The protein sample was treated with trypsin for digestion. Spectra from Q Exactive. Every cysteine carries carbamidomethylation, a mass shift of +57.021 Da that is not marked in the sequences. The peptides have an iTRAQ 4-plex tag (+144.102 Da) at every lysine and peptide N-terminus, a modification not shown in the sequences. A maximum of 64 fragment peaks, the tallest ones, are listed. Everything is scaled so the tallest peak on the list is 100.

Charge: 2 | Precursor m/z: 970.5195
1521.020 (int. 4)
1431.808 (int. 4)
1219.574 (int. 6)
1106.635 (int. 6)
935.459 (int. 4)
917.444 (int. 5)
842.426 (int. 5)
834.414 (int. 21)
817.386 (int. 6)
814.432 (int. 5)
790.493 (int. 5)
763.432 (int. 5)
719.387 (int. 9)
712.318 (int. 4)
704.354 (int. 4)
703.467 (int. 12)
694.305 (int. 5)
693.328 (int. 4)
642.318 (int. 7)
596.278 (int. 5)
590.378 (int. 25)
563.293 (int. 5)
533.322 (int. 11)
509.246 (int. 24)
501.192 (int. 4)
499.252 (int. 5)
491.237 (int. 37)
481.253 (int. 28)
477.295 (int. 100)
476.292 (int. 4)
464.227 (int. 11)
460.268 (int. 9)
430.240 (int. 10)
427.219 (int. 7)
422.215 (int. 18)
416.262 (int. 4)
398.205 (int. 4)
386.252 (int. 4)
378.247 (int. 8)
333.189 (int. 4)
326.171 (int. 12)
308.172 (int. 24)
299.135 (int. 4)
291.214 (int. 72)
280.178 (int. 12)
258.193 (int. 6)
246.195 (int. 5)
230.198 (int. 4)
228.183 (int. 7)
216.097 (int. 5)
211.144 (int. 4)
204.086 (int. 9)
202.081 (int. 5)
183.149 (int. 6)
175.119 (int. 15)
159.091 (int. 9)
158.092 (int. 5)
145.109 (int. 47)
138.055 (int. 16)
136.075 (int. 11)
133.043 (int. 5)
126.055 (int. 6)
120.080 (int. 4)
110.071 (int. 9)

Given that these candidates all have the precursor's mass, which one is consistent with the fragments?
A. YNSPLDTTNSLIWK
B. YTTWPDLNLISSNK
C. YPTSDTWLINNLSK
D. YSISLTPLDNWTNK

Pick A, YNSPLDTTNSLIWK.

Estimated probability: 99%
Interpreted peaks: Y immonium at 136.075, whole tag at 145.109, W immonium at 159.091, PL-CO internal at 183.149, NS internal at 202.081, PL internal at 211.144, TN internal at 216.097, a1 at 280.178, y1 at 291.214, NSP internal at 299.135, b1 at 308.172, PLD internal at 326.171, b2 at 422.215, PLDT internal at 427.219, y2-NH3 at 460.268, y2 at 477.295, a3 at 481.253, b3-H2O at 491.237, b3 at 509.246, y3 at 590.378, y4 at 703.467, b5 at 719.387, y5 at 790.493, b6-NH3 at 817.386, b6 at 834.414, b7-H2O at 917.444, b7 at 935.459, y8 at 1106.635, b10-H2O at 1219.574, y11 at 1431.808